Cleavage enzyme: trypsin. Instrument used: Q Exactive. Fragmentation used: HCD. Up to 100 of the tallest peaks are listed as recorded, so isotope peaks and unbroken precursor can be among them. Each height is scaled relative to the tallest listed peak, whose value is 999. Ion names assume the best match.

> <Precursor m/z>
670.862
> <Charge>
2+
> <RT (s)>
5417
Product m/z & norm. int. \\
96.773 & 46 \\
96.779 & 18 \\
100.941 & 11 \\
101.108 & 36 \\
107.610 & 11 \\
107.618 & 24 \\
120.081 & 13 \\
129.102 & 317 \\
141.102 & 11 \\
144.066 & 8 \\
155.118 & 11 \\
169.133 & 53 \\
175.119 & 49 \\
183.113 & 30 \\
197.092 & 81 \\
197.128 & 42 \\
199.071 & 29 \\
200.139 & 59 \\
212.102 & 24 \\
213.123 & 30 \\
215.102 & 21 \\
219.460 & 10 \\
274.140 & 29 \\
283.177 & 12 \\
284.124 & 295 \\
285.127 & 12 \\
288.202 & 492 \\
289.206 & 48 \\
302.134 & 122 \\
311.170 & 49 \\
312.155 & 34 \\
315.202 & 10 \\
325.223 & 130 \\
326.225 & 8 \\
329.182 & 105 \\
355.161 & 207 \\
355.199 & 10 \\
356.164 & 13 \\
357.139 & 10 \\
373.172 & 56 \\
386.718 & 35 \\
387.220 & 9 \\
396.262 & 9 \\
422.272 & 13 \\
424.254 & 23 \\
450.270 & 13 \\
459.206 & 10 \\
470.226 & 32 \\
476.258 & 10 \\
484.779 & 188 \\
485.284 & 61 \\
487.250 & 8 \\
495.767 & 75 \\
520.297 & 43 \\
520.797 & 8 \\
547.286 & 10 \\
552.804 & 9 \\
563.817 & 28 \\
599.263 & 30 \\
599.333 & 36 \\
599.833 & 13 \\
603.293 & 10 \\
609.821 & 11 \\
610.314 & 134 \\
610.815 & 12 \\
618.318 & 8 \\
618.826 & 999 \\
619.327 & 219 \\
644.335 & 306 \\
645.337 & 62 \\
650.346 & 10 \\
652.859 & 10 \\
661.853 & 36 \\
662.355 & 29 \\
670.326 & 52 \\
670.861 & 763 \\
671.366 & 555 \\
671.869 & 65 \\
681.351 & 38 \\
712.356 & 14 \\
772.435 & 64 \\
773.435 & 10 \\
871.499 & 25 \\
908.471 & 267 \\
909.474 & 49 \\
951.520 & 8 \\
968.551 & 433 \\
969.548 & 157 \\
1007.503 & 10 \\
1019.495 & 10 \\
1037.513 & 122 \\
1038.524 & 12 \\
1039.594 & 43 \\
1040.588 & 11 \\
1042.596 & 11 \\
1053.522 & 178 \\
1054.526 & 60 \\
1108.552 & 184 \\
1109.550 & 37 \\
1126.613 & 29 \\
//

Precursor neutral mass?
Mass (neutral) 1339.709 Da, computed as (m/z − 1.00728) × 2.

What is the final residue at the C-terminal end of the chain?
R, arginine.

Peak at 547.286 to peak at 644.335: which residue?
Gap: 97.049 | Match: proline (P) | Residue mass: 97.053

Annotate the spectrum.
175.119 -> y1 +R, 288.202 -> y2 +L, 547.286 -> y5 +GSD, 644.335 -> y6 +P, 772.435 -> y7 +K, 386.718 -> y7++, 871.499 -> y8 +V, 968.551 -> y9 +P, 484.779 -> y9++, 1039.594 -> y10 +A, 520.297 -> y10++, 1126.613 -> y11 +S, 563.817 -> y11++, 599.333 -> y12++ +A, 144.066 -> b1 +[Acetyl]-T, 215.102 -> b2 +A, 302.134 -> b3 +S, 373.172 -> b4 +A, 470.226 -> b5 +P, 1053.522 -> b11, 951.520 -> y9-NH3, 197.092 -> b2-H2O, 284.124 -> b3-H2O, 355.161 -> b4-H2O, 274.140 -> a3, 661.853 -> parent-H2O++, 670.861 -> parent++, 169.133 -> int PV-CO, 197.128 -> int PV, 283.177 -> int KPG, 325.223 -> int PVK, 355.199 -> int SAPV, 357.139 -> int PGSD, 396.262 -> int APVK, 422.272 -> int PVKP, 101.108 -> immonium K, 285.127 -> b3-H2O iso1, 289.206 -> y2 iso1, 326.225 -> int PVK iso1, 356.164 -> b4-H2O iso1, 387.220 -> y7++ iso1, 485.284 -> y9++ iso1, 520.797 -> y10++ iso1, 599.833 -> y12++ iso1, 645.337 -> y6 iso1, 662.355 -> parent-H2O++ iso1, 671.366 -> parent++ iso1, 671.869 -> parent++ iso2, 773.435 -> y7 iso1, 969.548 -> y9 iso1, 1040.588 -> y10 iso1, 1054.526 -> b11 iso1

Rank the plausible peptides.
[Acetyl]-TASAPVKPGSDLR, near certain